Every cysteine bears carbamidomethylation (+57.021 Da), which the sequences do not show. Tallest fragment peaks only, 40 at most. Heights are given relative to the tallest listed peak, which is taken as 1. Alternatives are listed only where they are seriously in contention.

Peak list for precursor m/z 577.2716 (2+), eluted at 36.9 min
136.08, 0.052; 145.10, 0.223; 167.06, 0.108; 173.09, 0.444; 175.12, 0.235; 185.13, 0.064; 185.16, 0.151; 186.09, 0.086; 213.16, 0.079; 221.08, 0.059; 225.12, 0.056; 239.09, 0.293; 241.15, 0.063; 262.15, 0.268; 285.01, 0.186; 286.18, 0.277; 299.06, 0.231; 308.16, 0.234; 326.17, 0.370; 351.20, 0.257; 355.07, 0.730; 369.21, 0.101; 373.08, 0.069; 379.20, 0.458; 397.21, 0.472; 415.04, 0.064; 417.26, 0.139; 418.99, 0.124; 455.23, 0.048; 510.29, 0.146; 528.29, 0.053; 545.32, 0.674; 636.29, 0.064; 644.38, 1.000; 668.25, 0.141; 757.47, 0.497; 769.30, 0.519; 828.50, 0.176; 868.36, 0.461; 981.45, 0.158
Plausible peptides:
- TAIVTCMDSR	99%
Calculated mass: 1152.5267 Da
Source protein: Carbonic anhydrase (A0A0F7SEJ9)
Position in protein: 36-45
Measured neutral mass: 1152.529 Da
Residues whose order the peaks leave open: T1-A2, C6-D8
Matched peaks: {"145.10": "a(2)", "173.09": "b(2)", "175.12": "y(1)", "262.15": "y(2)", "286.18": "b(3)", "668.25": "y(5)", "769.30": "y(6)", "868.36": "y(7)", "981.45": "y(8)"}

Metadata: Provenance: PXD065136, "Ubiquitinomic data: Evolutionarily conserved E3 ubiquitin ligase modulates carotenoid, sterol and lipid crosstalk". Sampled organism(s): Phaffia rhodozyma. Peptides were produced with trypsin as the protease. The spectra come from Q Exactive HF-X, and fragmentation was by HCD.